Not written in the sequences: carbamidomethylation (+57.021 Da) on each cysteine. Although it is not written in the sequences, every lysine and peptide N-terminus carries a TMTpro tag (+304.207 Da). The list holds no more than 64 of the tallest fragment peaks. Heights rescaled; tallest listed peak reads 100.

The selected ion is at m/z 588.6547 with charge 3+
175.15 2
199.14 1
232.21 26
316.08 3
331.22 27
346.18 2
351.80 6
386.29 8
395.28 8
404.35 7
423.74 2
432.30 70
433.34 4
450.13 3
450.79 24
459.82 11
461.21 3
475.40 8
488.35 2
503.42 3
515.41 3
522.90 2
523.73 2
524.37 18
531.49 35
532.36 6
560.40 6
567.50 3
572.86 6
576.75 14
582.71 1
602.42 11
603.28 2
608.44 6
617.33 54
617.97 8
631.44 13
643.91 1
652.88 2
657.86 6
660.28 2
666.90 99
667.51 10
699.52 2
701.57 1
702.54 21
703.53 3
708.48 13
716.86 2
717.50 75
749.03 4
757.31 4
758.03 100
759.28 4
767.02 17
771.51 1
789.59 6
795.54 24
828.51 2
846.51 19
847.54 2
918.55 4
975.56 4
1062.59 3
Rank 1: VVGAASEQ(deam)DAVTVGR, 98%
Mods: deamidation on Q8
Elemental formula: C68[13C]7H127N19[15N]2O27
Calculated mass: 1762.9386 Da
Bonds covered: 14 of 14
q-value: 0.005
Organism: Streptomyces venezuelae
Neutral mass: 1762.942 Da
Fragment ions: {"y1+": 175.15, "y2+": 232.21, "y3+": 331.22, "b1+": 404.35, "y4+": 432.30, "y4+ iso1": 433.34, "b7-H2O++": 450.79, "b7++": 459.82, "a2+": 475.40, "y9++": 488.35, "b2+": 503.42, "b8-H2O++": 515.41, "y10-H2O++": 522.90, "b8++": 524.37, "y5+": 531.49, "b3+": 560.40, "y11++": 567.50, "b9-H2O++": 572.86, "y6+": 602.42, "y6+ iso1": 603.28, "b10-H2O++": 608.44, "b10++": 617.33, "b4+ or y13++": 631.44, "b11-H2O++": 657.86, "b11++": 666.90, "b5+": 702.54, "b5+ iso1": 703.53, "b12-H2O++": 708.48, "y7+ or b12++": 717.50, "b13-H2O++": 758.03, "b13++": 767.02, "b6+": 789.59, "b14++": 795.54, "y8+": 846.51, "y8+ iso1": 847.54, "b7+": 918.55, "y9+": 975.56, "y10+": 1062.59}

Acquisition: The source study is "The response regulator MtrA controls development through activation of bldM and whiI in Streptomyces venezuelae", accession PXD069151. The sample analysed here came from Streptomyces venezuelae. Mycelium from 5-day agar colonies lysed (SDS, French press, boiling), methanol/chloroform precipitated, trypsin digested, TMT16plex (12 channels) labelled, pooled, high-pH reversed-phase fractionated, analysed on Orbitrap Eclipse with RTS. Recorded for this sample: strain: NRRL B-65442; material: mycelium from agar colonies; time: 5 days; mixed channels: wild type and mtrA deletion, each on MYM agar and R2YE agar; genome: NZ_CP018074.1. The digest was prepared with trypsin. MS instrument: Orbitrap Eclipse | fragmentation: CID. MS2 resolution: low (0.5 m/z tolerance).